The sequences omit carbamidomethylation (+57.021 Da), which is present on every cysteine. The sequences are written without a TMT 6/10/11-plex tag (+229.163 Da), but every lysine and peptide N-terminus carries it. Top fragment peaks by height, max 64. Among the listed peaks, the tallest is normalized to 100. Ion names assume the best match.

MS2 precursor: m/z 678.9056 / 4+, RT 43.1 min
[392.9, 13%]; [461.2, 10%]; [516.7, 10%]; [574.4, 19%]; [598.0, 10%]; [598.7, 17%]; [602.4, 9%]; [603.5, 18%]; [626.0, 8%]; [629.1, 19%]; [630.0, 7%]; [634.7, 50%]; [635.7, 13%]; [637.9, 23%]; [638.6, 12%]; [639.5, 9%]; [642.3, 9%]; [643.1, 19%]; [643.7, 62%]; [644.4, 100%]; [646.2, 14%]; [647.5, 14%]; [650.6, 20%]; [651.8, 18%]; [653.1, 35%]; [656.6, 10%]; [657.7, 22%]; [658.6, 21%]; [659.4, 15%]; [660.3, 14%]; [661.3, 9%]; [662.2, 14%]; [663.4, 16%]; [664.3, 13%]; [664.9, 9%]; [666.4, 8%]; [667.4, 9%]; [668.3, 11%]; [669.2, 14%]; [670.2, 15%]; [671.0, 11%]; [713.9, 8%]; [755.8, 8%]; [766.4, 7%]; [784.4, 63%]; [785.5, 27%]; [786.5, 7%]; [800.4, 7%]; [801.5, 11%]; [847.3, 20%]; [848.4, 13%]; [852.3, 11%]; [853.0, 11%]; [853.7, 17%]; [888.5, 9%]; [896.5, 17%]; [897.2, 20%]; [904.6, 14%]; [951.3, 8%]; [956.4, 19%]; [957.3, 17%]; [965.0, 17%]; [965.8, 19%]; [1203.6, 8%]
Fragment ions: 461.2 (y4), 574.4 (y5 +L), 784.4 (y7 +PL), 392.9 (y7++), 1203.6 (y11), 602.4 (y11++), 755.8 (b9++), 896.5 (b12++ +PAN), 965.0 (b13++ +H), 643.7 (b13+++), 766.4 (y7-H2O), 785.5 (y7 isotope)
Match: QVRPVTEKLPANHPLLTGQR
Confidence in the match: confident
Other contenders: nothing close
Modified residues: only the fixed ones | Formula: C115[13C]8H208N34[15N]2O32 | Calculated mass: 2711.5964 Da | Mass error: -1.2 ppm | Explained intensity: 24% | Bonds covered: 5 of 19 | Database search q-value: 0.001 | Source protein: V-type proton ATPase catalytic subunit A (Atp6v1a, P50516) | Organism: Mus musculus | Neutral mass: 2711.593 Da

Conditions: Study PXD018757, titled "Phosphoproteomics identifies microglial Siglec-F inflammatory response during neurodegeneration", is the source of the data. The sample is from Mus musculus. Sample details: method: TMT labelled, phosphopeptide enrichment, LC-MS/MS. Protease: trypsin. Which fragmentation method? CID. MS2 resolution: low (0.5 m/z tolerance).